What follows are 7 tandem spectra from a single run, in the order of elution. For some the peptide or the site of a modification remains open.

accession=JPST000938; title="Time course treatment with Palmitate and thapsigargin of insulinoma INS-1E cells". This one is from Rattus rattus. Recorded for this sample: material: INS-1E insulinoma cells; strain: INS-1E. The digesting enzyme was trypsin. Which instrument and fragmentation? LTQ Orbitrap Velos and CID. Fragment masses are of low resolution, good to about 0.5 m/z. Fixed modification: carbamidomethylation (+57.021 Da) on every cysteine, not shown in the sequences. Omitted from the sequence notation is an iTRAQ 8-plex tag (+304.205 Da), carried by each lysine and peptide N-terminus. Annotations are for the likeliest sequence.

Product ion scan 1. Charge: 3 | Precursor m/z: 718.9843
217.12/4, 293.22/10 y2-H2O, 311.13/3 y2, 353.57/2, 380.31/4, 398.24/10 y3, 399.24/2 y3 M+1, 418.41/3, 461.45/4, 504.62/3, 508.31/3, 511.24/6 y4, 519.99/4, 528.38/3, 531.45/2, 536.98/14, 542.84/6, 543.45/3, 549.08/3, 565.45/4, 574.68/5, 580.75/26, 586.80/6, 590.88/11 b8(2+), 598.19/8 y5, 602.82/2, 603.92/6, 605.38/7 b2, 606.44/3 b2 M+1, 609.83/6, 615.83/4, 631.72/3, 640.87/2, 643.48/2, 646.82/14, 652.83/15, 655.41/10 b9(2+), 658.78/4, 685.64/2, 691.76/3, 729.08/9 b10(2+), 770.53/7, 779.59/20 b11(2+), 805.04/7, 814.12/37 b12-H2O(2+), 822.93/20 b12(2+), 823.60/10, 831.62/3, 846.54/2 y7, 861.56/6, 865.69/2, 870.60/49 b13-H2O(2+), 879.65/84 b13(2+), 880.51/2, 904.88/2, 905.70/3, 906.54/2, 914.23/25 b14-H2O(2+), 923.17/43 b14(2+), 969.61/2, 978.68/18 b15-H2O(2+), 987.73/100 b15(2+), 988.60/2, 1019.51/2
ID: YHTSQSGDEM[+15.9949]TSLSEY
Estimated probability: 99%

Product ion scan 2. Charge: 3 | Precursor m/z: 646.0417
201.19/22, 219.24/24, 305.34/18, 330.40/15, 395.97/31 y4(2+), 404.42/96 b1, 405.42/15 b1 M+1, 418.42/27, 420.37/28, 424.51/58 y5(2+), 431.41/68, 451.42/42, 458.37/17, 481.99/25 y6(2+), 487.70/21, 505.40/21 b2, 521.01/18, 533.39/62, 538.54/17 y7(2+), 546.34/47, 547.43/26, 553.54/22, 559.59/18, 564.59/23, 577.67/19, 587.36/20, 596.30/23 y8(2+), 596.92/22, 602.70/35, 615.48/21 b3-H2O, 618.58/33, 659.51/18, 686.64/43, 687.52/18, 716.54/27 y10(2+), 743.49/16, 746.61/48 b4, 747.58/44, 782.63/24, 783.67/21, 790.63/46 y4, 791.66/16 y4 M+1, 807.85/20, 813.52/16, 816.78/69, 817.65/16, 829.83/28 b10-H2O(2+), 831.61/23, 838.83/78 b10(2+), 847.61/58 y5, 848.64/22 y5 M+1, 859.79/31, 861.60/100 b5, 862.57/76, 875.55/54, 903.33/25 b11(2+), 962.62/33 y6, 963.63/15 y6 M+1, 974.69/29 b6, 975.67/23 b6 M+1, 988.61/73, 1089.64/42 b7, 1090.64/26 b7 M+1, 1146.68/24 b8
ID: VTQLDLDGPKEL
Estimated probability: 99%
Protein match: 28 kDa heat- and acid-stable phosphoprotein (Pdap1, Q62785)

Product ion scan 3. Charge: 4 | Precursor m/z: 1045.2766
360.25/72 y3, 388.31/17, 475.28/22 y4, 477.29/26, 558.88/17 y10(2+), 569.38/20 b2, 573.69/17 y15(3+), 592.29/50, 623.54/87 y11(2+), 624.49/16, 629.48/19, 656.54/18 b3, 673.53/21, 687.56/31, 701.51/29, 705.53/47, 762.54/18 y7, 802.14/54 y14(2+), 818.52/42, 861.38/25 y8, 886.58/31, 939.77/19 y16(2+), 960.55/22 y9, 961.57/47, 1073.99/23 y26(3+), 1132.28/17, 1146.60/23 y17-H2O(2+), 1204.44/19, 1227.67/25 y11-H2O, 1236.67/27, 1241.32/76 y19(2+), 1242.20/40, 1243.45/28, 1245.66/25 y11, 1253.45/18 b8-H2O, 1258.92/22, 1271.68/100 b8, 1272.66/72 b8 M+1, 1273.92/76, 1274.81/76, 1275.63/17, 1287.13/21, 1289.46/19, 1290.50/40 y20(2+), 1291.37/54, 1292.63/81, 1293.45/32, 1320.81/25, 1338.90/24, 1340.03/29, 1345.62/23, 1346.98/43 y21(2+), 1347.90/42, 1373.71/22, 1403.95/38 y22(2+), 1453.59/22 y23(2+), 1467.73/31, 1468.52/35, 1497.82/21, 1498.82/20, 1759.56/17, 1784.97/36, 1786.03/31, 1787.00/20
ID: TYSWDN[+0.9840]AQVILVGNKCDLEDERVVSAEDGQR isolated at M+2
Estimated probability: 40%
Close rivals: TYSWDNAQVILVGNKCDLEDERVVSAEDGQR isolated at M+3 35%; TYSWDNAQ[+0.9840]VILVGNKCDLEDERVVSAEDGQR isolated at M+2 10%; TYSWDNAQVILVGN[+0.9840]KCDLEDERVVSAEDGQR isolated at M+2 5%
The 1 Da shift has two readings: isotope or deamidation.
Protein match: GTP-binding protein Rab-3D (Rab3d, Q63942)

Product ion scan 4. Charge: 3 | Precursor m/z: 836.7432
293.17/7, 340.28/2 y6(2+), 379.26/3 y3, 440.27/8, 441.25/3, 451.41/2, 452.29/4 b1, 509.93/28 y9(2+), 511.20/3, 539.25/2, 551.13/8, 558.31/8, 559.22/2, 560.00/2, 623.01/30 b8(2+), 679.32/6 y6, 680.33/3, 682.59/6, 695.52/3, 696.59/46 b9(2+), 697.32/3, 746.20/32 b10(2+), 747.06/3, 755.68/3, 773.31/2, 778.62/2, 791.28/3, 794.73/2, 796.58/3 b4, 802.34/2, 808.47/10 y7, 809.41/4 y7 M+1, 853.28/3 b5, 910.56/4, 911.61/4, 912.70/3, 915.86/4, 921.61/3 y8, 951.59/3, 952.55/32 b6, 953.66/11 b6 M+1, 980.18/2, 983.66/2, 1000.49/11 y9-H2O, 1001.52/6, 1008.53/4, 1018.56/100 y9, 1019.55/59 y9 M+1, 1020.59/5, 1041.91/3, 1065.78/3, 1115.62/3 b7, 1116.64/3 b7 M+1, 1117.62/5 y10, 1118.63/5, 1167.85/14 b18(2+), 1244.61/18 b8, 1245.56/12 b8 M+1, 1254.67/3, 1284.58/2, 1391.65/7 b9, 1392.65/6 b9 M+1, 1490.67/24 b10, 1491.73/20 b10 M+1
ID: FCP[+15.9949]AGVYEFVPLEQGDGFR
Estimated probability: 70%

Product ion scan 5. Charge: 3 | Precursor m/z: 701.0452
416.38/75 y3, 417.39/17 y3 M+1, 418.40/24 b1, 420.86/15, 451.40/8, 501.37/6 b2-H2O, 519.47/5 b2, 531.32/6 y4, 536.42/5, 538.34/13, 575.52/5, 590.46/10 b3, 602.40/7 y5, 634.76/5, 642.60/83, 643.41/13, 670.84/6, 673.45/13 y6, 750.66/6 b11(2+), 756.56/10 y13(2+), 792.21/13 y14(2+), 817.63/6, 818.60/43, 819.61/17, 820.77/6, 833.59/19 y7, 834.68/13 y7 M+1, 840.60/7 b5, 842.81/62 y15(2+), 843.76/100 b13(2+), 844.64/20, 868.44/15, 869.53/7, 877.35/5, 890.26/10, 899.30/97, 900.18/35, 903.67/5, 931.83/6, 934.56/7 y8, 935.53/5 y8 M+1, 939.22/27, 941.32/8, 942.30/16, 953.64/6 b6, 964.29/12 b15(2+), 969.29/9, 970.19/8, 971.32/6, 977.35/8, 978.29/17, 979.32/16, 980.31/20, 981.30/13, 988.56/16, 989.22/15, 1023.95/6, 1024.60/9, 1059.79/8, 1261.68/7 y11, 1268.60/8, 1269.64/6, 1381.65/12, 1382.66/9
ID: LTAIDILTTCAADIQR plus a sodium ion in place of a proton (+21.982 Da), site not determined
Estimated probability: 90%
Protein match: U5 small nuclear ribonucleoprotein 200 kDa helicase (Snrnp200, F1LNJ2)

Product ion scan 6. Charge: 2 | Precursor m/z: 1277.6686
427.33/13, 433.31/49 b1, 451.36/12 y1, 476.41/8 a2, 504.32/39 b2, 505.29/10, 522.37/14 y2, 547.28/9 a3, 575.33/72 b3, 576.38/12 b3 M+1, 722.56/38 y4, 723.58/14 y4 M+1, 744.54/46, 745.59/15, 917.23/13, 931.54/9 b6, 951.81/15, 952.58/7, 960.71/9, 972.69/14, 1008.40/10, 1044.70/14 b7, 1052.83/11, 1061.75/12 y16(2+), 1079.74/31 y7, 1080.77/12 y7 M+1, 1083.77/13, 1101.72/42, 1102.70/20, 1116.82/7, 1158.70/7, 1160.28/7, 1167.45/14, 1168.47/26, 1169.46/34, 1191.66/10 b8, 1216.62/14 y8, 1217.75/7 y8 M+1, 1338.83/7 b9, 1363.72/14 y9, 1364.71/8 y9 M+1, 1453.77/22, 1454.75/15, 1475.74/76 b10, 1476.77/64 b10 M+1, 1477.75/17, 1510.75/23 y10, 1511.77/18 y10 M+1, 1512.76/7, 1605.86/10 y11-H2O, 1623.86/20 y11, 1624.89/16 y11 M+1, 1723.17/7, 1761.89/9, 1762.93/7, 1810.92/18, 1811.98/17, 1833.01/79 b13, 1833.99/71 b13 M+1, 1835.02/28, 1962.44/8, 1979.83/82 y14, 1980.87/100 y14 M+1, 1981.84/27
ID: QAAPCVLFFDELDSIAK with a sodium ion in place of a proton (+21.982 Da); the site is not settled
Estimated probability: 90%
Protein match: Transitional endoplasmic reticulum ATPase (Vcp, P46462)

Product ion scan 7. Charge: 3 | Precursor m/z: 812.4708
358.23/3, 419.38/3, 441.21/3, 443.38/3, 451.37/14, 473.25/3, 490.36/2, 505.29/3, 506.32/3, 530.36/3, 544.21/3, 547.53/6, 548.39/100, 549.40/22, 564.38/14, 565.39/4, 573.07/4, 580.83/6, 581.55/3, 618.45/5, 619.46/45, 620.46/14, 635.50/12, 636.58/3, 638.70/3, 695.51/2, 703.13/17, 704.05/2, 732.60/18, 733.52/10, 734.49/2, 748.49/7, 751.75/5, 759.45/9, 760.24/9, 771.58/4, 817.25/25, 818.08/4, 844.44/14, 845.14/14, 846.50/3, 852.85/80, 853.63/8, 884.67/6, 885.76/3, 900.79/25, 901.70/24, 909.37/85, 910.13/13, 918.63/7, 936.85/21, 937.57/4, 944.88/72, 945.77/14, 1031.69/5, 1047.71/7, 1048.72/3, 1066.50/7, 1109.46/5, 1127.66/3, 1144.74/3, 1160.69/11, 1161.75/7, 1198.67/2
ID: no peptide assigned